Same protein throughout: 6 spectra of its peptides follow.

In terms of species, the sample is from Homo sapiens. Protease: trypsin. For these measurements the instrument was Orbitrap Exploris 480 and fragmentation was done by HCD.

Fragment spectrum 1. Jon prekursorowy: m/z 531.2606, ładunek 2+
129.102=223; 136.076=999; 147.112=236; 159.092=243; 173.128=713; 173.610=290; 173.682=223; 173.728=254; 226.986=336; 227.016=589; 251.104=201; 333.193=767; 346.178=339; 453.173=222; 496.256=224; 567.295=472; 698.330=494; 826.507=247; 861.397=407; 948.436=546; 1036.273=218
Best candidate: LSYMAYWK - 0.99
Annotation: 129.102 -> y(1)-H2O | 136.076 -> imm. Y | 147.112 -> y(1) | 159.092 -> imm. W | 173.128 -> a(2) | 251.104 -> SY internal | 333.193 -> y(2) | 346.178 -> b(3)-H2O | 496.256 -> y(3) | 567.295 -> y(4) | 698.330 -> y(5) | 861.397 -> y(6) | 948.436 -> y(7)

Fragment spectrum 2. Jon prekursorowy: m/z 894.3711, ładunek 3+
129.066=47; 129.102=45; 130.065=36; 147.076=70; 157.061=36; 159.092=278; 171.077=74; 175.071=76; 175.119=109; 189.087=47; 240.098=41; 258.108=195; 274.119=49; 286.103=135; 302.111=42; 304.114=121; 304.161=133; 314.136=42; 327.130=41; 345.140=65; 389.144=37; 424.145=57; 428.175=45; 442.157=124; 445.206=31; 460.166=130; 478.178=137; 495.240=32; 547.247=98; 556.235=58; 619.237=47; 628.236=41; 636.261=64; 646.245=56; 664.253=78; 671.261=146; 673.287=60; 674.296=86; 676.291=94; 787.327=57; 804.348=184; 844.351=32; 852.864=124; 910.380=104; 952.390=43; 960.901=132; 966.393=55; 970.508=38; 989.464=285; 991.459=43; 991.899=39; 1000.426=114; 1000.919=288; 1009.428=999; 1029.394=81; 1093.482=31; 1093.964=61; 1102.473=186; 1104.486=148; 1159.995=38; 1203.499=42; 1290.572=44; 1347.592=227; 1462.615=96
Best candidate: SSTSDWPTDNQDGWDGKQENEER - 0.99
Annotation: 147.076 -> a(2) | 157.061 -> b(2)-H2O | 159.092 -> imm. W | 171.077 -> ST-H2O internal | 175.071 -> b(2) | 175.119 -> y(1) | 189.087 -> ST internal | 258.108 -> b(3)-H2O | 274.119 -> DW-CO internal | 286.103 -> TSD-H2O internal | 302.111 -> DW internal | 304.114 -> TSD internal | 304.161 -> y(2) | 314.136 -> PTD internal | 345.140 -> b(4)-H2O | 389.144 -> SDW internal | 428.175 -> PTDN internal | 460.166 -> b(5)-H2O | 478.178 -> b(5) | 495.240 -> y(8)^2 | 547.247 -> y(4) | 556.235 -> PTDNQ internal | 636.261 -> a(6) | 646.245 -> b(6)-H2O | 664.253 -> b(6) | 671.261 -> PTDNQD internal | 674.296 -> y(11)^2 | 676.291 -> y(5) | 787.327 -> y(6)-NH3 | 804.348 -> y(6) | 844.351 -> b(8)-H2O | 852.864 -> y(14)^2 | 910.380 -> y(15)^2 | 952.390 -> y(16)-NH3^2 | 960.901 -> y(16)^2 | 989.464 -> y(8) | 1000.426 -> y(17)-H2O^2 | 1000.919 -> y(17)-NH3^2 | 1009.428 -> y(17)^2 | 1093.964 -> y(18)-NH3^2 | 1102.473 -> y(18)^2 | 1104.486 -> y(9) | 1203.499 -> y(20)^2 | 1290.572 -> y(10) | 1347.592 -> y(11) | 1462.615 -> y(12)

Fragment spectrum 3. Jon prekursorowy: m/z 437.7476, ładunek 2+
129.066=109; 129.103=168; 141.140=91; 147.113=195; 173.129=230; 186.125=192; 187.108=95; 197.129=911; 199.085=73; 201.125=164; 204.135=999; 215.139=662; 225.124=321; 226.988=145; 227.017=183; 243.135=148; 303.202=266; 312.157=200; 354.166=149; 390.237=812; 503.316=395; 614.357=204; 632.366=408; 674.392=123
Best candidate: ELEISVGK - 0.99
Annotation: 129.103 -> y(1)-H2O | 147.113 -> y(1) | 173.129 -> IS-CO internal | 186.125 -> y(2)-H2O | 187.108 -> y(2)-NH3 | 201.125 -> IS internal | 204.135 -> y(2) | 215.139 -> a(2) | 225.124 -> b(2)-H2O | 243.135 -> b(2) | 303.202 -> y(3) | 354.166 -> b(3)-H2O | 390.237 -> y(4) | 503.316 -> y(5) | 614.357 -> y(6)-H2O | 632.366 -> y(6)

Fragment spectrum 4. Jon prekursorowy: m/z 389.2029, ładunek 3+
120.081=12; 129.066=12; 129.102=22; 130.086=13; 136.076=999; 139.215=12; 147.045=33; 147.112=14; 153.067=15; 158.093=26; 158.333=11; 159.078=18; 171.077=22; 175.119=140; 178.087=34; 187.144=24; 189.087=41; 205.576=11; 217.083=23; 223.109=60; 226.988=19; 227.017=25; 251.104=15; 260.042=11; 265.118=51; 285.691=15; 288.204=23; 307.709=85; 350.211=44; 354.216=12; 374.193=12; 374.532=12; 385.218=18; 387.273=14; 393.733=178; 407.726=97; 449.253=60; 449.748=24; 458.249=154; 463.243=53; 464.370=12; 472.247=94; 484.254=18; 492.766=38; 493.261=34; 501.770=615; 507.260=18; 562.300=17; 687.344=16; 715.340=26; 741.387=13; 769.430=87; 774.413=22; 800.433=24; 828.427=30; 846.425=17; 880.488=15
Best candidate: YSEGDRAVLR - 0.99
Annotation: 136.076 -> imm. Y | 158.093 -> y(1)-NH3 | 175.119 -> y(1) | 189.087 -> SE-CO internal | 217.083 -> SE internal | 223.109 -> a(2) | 251.104 -> b(2) | 288.204 -> y(2) | 307.709 -> y(5)^2 | 385.218 -> y(7)-NH3^2 | 387.273 -> y(3) | 393.733 -> y(7)^2 | 449.253 -> y(8)-H2O^2 | 449.748 -> y(8)-NH3^2 | 458.249 -> y(8)^2 | 492.766 -> y(9)-H2O^2 | 493.261 -> y(9)-NH3^2 | 501.770 -> y(9)^2 | 769.430 -> y(7)-NH3

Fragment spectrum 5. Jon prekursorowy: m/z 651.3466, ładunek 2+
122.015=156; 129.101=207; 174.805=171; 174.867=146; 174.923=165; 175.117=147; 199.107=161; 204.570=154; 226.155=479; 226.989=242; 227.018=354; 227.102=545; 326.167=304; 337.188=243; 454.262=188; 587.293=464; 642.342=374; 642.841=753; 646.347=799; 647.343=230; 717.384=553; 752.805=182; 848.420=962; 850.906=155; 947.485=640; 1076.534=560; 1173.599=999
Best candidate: KPEVMAPVSSTR - 0.99
Annotation: 175.117 -> y(1) | 199.107 -> PE-CO internal | 226.155 -> b(2) | 227.102 -> PE internal | 326.167 -> PEV internal | 337.188 -> b(3)-H2O | 454.262 -> b(4) | 587.293 -> y(11)^2 | 642.342 -> prec-H2O^2 | 646.347 -> y(6) | 717.384 -> y(7) | 848.420 -> y(8) | 947.485 -> y(9) | 1076.534 -> y(10) | 1173.599 -> y(11)

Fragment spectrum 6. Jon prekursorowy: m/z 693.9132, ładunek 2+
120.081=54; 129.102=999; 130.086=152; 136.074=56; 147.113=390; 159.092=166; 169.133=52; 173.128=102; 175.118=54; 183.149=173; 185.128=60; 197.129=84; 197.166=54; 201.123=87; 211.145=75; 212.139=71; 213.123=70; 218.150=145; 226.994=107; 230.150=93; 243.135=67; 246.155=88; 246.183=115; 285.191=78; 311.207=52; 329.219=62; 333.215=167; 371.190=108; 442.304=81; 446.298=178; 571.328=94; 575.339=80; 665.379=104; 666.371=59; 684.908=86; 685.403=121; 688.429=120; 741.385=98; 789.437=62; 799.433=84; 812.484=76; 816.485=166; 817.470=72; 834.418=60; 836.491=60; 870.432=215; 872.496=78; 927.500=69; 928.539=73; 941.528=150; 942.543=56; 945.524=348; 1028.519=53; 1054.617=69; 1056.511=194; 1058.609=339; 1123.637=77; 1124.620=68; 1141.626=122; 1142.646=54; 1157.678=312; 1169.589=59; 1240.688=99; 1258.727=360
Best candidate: KTVLEQLELSVK - 0.99
Annotation: 129.102 -> y(1)-H2O | 130.086 -> y(1)-NH3 | 147.113 -> y(1) | 173.128 -> TV-CO internal | 201.123 -> TV internal | 212.139 -> b(2)-H2O | 213.123 -> b(2)-NH3 | 230.150 -> b(2) | 243.135 -> LE internal | 246.183 -> y(2) | 311.207 -> b(3)-H2O | 329.219 -> b(3) | 333.215 -> y(3) | 442.304 -> b(4) | 446.298 -> y(4) | 571.328 -> b(10)^2 | 575.339 -> y(5) | 684.908 -> prec-H2O^2 | 685.403 -> prec-NH3^2 | 688.429 -> y(6) | 812.484 -> b(7) | 816.485 -> y(7) | 941.528 -> b(8) | 945.524 -> y(8) | 1054.617 -> b(9) | 1058.609 -> y(9) | 1123.637 -> b(10)-H2O | 1124.620 -> b(10)-NH3 | 1157.678 -> y(10) | 1258.727 -> y(11)

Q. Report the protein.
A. Histone acetyltransferase KAT6A (KAT6A, Q92794).